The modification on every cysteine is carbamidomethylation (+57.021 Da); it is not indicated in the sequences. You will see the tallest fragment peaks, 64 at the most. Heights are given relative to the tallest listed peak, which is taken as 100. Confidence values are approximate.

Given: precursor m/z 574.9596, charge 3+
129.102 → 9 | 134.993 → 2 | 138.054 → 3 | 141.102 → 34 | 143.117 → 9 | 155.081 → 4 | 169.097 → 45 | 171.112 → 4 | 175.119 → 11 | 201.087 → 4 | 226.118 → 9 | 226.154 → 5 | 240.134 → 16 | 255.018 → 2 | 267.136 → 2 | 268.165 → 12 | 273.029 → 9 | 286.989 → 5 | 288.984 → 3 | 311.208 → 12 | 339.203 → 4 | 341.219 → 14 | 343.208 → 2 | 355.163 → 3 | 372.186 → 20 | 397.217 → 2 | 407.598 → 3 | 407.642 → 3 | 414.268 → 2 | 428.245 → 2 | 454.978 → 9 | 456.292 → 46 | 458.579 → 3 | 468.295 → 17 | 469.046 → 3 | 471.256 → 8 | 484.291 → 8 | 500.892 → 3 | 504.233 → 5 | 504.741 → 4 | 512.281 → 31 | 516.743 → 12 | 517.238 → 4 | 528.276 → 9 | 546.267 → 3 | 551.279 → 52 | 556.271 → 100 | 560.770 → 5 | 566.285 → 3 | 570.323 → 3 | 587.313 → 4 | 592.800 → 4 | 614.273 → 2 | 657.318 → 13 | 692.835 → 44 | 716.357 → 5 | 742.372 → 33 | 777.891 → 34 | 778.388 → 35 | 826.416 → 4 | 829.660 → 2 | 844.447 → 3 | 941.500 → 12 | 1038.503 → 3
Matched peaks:
551.279: y16+++
169.097: b2
692.835: y13++
778.388: y15++ M+1
777.891: y15++
141.102: a2
742.372: y14++
372.186: y4
240.134: b3
657.318: y12++
941.500: y9
268.165: int. PAV
311.208: a4
528.276: y10++
471.256: y9++
716.357: y7
592.800: y11++
587.313: y6
339.203: b4
826.416: y16++
570.323: int. PKESK
355.163: y4-NH3
844.447: y8
Peptide call: APAVAEENPKESKPQAG (prob. 0.99)
Mods: none; Formula: C73H119N21O27; Calculated monoisotopic mass: 1721.8584 Da; Matched intensity: 52%; Taxon: Homo sapiens; Neutral mass: 1721.857 Da; Order taken from the database: S12-K13, P14-G17

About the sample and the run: The sample was taken from Homo sapiens. Acquired with HCD fragmentation.